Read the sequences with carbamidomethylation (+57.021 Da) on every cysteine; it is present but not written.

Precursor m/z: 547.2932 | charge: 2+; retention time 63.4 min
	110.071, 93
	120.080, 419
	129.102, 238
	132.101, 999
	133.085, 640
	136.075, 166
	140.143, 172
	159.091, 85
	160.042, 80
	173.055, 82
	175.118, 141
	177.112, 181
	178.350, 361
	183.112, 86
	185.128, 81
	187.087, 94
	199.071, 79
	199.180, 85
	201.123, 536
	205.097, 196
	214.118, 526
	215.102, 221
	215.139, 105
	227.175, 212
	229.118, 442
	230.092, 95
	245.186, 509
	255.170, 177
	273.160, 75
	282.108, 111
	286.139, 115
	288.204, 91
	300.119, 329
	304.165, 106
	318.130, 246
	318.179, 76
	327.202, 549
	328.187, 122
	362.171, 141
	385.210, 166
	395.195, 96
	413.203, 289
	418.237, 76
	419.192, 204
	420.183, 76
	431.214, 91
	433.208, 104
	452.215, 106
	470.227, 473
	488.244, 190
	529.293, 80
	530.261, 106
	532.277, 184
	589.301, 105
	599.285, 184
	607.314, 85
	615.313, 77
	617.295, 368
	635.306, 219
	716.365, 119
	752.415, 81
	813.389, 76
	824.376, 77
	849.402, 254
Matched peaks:
- Imm-F, 120.080
- y1, 132.101
- b2-H2O, 199.071
- y2-H2O, 227.175
- y2, 245.186
- b3-H2O, 300.119
- GFV internal, 304.165
- b3, 318.130
- LGF internal, 318.179
- VDL internal, 328.187
- FVD internal, 362.171
- b4-H2O, 413.203
- GFVD internal, 419.192
- b4, 431.214
- b5-H2O, 470.227
- b5, 488.244
- b6-H2O, 617.295
- b6, 635.306
- b7-H2O, 716.365
- b8, 849.402
Proposed peptide: ESTLGFVDLL [99%]
Modifications: none | Mass error: +1.4 ppm | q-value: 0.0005 | From protein: Ribulose bisphosphate carboxylase large chain (rbcL, O03042) | Location: 340-349 | Organism: Arabidopsis thaliana | Peptide ends: one end was not made by the enzyme | Residues whose order the peaks leave open: E1-T3, V7-D8

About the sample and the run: Organism: Arabidopsis thaliana. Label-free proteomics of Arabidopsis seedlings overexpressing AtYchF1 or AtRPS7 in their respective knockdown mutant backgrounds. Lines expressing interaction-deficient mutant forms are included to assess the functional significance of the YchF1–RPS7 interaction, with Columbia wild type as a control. Experimental condition: material: whole seedlings; time: 11 days old. Protease used: trypsin. The peptide ions were fragmented by HCD; the mass spectrometer was Orbitrap Fusion Lumos.